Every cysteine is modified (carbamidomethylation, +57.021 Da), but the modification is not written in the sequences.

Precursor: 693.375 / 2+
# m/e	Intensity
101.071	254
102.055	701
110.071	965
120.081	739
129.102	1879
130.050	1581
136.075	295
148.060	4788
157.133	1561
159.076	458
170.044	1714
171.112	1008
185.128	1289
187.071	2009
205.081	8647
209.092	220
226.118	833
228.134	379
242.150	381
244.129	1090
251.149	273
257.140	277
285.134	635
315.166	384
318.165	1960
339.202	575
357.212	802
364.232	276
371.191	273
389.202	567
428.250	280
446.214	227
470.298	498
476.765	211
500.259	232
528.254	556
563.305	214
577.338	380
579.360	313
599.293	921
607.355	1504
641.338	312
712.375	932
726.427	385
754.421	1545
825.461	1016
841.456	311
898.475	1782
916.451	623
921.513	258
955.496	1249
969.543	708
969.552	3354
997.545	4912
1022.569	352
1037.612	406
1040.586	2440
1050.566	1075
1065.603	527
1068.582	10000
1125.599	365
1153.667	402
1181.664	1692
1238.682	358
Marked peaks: 148.060 y(1) | 205.081 y(2) | 318.165 y(3) | 389.202 y(4) | 916.451 y(9) | 244.129 b(2) | 357.212 b(3) | 470.298 b(4) | 607.355 b(5) | 754.421 b(6) | 841.456 b(7) | 898.475 b(8) | 997.545 b(9) | 1068.582 b(10) | 1181.664 b(11) | 1238.682 b(12) | 130.050 y(1)-H2O | 187.071 y(2)-H2O | 371.191 y(4)-H2O | 226.118 b(2)-H2O | 339.202 b(3)-H2O | 1050.566 b(10)-H2O | 579.360 a(5) | 726.427 a(6) | 969.552 a(9) | 1040.586 a(10) | 1153.667 a(11) | 157.133 internal-AL-CO | 171.112 internal-VA | 185.128 internal-AL | 228.134 internal-GVA | 242.150 internal-ALG | 251.149 internal-IH | 257.140 internal-HF-CO | 285.134 internal-HF | 315.166 internal-SGVA | 364.232 internal-LIH | 102.055 Imm-E | 110.071 Imm-H | 120.081 Imm-F
Candidate sequences:
1. DKLIHFSGVALGE, confident
Modified residues: none
Intensity explained: 82%
Cleavages seen: 11 of 12
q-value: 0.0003
Protein match: T-complex protein 1 subunit beta (CCT2, P78371)
Location: 357-369
Organism: Homo sapiens
Measured neutral mass: 1384.735 Da

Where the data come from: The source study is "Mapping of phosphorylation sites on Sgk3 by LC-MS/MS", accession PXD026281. Species: Homo sapiens. Conditions of this sample: strain: HEK 293T cells (expression host); material: purified recombinant Sgk3 protein; extract: GluC digest. Protease: Glu-C. The mass spectrometer was Q Exactive. Processing: isotope clusters collapsed and converted to charge 1; other peaks left as measured.